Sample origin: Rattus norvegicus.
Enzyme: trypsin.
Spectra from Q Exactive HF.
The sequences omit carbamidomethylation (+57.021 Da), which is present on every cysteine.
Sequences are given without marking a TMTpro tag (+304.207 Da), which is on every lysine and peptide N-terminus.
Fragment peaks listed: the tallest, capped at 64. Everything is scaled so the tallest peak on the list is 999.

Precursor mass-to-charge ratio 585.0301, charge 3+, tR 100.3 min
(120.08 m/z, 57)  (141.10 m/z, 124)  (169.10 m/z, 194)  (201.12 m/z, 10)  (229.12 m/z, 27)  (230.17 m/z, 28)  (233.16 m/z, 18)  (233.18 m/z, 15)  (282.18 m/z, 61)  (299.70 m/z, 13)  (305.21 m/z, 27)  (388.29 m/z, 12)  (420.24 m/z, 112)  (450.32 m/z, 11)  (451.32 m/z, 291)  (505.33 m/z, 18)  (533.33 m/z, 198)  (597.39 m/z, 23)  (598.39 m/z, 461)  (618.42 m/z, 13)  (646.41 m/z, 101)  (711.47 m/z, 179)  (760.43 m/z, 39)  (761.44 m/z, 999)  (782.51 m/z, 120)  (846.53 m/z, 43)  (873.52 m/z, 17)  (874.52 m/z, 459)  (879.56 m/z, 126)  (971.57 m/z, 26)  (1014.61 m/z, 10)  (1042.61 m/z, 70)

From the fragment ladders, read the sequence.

The precursor is at m/z 585.0301, its charge is 3+, and its neutral mass is 1752.068 Da.

y ladder, read from the C-terminal end, beginning with water plus a proton (19.018):
y1 451.32: +432.30 = K(+304.21)
y2 598.39: +147.07 = F
y3 711.47: +113.08 = L/I
y4 782.51: +71.04 = A
y5 879.56: +97.05 = P
Last y ion to MH+: 873.52 = an unresolved gap

The b-ion series, read from the N-terminus, with a start of 1.007 (one proton):
b1 420.24: +419.23 = D with the terminal +304.21
b2 533.33: +113.09 = L/I
b3 646.41: +113.08 = L/I
b4 761.44: +115.03 = D
b5 874.52: +113.08 = L/I
b6 971.57: +97.05 = P
b7 1042.61: +71.04 = A
The whole peptide (MH+ - H2O) lies 692.46 above the last b ion, matching an unresolved gap

The matched sequence, DIIDLPALFK, has a theoretical mass of 1752.068 Da. Caveat: nothing in these steps tells L from I.

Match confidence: near certain
Assignments:
- y1, 451.32
- y2, 598.39
- y2++, 299.70
- y3, 711.47
- y4, 782.51
- y5, 879.56
- b1, 420.24
- b2, 533.33
- b3, 646.41
- b4, 761.44
- b5, 874.52
- b6, 971.57
- b7, 1042.61
- a2, 505.33
- a3, 618.42
- a5, 846.53
- a7, 1014.61
- internal PA-CO, 141.10
- internal PA, 169.10
- internal ID-CO, 201.12
- internal ID, 229.12
- internal LPA, 282.18
- imm(F), 120.08
- tag ion, 305.21